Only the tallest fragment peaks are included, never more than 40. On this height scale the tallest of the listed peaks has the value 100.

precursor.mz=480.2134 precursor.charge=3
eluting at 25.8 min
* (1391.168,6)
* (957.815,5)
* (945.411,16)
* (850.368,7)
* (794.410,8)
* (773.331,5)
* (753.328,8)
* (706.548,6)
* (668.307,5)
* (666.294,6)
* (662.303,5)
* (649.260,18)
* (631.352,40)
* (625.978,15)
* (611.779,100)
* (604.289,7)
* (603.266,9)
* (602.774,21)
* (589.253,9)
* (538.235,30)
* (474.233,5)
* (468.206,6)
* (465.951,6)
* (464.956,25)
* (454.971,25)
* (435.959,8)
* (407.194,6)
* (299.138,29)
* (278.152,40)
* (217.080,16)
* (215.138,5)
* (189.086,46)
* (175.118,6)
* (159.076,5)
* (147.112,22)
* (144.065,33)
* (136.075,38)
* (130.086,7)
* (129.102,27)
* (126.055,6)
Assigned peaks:
147.112,y1
278.152,y2
407.194,y3
538.235,y4
666.294,y5
753.328,y6
850.368,y7
611.779,y10²⁺
662.303,y11²⁺
217.080,b2
589.253,b5
129.102,y1-H2O
130.086,y1-NH3
649.260,y5-NH3
602.774,y10-H2O²⁺
603.266,y10-NH3²⁺
189.086,a2
Peptide matches:
1. N[Deamidated]TSREPSQMEMK: 0.99
Formula: C56H95N17O23S2
Calculated mass: 1437.6228 Da
Mass error: -3.1 ppm
Matched intensity: 55%
Neutral mass: 1437.618 Da

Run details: Species sampled: Homo sapiens. Fragmentation technique: HCD.